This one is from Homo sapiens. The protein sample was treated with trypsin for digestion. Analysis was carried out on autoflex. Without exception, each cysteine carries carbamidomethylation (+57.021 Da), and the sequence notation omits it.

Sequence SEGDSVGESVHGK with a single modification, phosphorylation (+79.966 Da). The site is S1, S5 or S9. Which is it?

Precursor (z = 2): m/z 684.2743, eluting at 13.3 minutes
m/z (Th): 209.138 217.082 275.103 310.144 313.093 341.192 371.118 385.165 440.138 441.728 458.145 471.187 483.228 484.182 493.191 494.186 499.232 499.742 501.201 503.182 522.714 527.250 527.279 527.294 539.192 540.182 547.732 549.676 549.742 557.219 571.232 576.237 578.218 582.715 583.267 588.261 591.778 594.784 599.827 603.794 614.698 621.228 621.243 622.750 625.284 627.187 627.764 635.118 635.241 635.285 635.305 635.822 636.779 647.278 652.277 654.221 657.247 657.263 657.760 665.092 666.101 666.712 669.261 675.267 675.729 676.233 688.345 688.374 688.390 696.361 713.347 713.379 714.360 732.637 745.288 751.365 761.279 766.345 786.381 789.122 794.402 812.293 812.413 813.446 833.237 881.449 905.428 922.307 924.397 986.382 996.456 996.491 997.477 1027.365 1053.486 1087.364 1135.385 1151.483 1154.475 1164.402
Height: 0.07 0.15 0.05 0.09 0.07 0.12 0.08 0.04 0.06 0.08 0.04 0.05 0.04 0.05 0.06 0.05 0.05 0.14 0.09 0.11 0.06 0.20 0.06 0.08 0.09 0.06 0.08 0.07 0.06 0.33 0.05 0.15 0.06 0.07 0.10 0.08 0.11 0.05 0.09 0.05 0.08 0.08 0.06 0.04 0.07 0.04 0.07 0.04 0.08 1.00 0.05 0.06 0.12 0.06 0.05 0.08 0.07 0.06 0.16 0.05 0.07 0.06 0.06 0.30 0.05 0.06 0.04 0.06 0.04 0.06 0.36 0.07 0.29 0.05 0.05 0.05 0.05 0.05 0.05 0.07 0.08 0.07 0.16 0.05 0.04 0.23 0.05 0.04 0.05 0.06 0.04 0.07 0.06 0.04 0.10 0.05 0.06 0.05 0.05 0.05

Position of the modification: S5. Written out: SEGDS[Phospho]VGESVHGK. With the modification on S5 there is a fit to b2 at 217.082, y10++ at 547.732 and y11++ at 576.237; with it on S1 there is not. It is S5, and not S9, that fits y5 at 527.294, y7 at 713.347 and y8 at 812.413.

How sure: 0.99
Fragment assignments: 341.192 y3 +HGK, 527.294 y5 +SV, 713.347 y7 +GE, 812.413 y8 +V, 547.732 y10++ +DS[Phospho], 1151.483 y11 +G, 576.237 y11++, 217.082 b2 +SE, 1027.365 b10, 1164.402 b11 +H, 582.715 b11++, 794.402 y8-H2O, 881.449 y9-H3PO4, 996.491 y10-H3PO4, 1053.486 y11-H3PO4, 527.250 y11-H3PO4++, 591.778 y12-H3PO4++, 371.118 b4-H2O, 458.145 b5-H3PO4, 557.219 b6-H3PO4, 635.285 prec-H3PO4++, 675.267 prec-H2O++